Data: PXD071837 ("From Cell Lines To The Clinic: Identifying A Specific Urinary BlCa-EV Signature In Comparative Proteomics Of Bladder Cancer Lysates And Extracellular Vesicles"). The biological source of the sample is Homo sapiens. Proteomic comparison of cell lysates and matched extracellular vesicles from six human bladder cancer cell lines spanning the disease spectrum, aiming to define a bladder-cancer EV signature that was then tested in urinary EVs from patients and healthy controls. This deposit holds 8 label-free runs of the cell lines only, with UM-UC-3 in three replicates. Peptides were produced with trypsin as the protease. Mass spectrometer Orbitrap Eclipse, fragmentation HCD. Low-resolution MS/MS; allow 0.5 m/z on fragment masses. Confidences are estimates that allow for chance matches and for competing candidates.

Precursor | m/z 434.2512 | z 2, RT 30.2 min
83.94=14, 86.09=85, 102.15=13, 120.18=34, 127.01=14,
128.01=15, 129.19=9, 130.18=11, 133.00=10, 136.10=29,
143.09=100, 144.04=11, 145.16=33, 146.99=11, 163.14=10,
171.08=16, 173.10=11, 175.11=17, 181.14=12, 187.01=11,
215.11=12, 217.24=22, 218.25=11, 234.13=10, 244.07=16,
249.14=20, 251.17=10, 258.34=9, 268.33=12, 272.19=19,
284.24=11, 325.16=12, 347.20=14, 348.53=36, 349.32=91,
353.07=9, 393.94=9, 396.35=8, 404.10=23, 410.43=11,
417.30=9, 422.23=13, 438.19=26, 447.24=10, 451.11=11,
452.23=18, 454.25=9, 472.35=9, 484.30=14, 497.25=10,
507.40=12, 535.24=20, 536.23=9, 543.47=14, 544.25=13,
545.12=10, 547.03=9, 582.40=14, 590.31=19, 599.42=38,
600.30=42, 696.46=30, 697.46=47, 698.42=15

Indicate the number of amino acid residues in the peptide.
9 residues in total.

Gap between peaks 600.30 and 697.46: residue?
It works out to 97.16, which fits proline (P) (residue mass 97.05).

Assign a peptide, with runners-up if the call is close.
GLPGLPGEK
ID confidence: very high
Not ruled out: -

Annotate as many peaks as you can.
86.09 -> Imm-L/I, 143.09 -> a2+, 146.99 -> y1+, 171.08 -> b2+, 268.33 -> b3+, 325.16 -> b4+, 349.32 -> y7++, 438.19 -> b5+, 535.24 -> b6+, 536.23 -> b6+ iso1, 543.47 -> y5+, 600.30 -> y6+, 697.46 -> y7+, 698.42 -> y7+ iso1